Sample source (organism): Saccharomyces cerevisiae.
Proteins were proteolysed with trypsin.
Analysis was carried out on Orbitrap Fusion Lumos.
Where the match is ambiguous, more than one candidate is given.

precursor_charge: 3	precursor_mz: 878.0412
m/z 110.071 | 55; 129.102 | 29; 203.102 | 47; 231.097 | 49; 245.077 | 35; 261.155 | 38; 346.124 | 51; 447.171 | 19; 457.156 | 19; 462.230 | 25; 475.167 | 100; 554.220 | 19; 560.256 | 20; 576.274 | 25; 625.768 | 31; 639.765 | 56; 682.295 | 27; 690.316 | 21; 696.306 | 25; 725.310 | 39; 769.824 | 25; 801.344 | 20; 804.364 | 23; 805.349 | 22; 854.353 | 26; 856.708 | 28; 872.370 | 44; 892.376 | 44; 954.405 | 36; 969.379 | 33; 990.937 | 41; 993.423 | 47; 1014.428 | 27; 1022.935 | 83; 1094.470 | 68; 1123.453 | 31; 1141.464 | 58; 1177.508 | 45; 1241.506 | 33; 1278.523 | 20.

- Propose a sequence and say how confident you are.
  TEDEIHEDTAHLM(+15.99)TTSN(+0.98)NNSNNK
Match confidence: probable
Other contenders: TEDEIHEDTAHLM(+15.99)TTSNN(+0.98)NSNNK, outside chance

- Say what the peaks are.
  b4	475.167
y18++	1022.935
y10	1094.470
b10	1141.464
b11++	639.765
imm(H)	110.071
b3	346.124
b2	231.097
y9	993.423
a2	203.102
y11-CH4SO	1177.508
prec-NH3+++	872.370
y8	892.376
y18-CH4SO++	990.937
b6	725.310
y2	261.155
y17++	954.405
internal-ED	245.077
b8	969.379
y11	1241.506
b10-H2O	1123.453
y1-H2O	129.102
prec-CH4SO+++	856.708
y18-NH3++	1014.428
b7	854.353
y4	462.230
y5	576.274
b12++	696.306
b13++	769.824
y7	805.349
y6	690.316
y21+++	801.344
b11	1278.523
b4-H2O	457.156
a4	447.171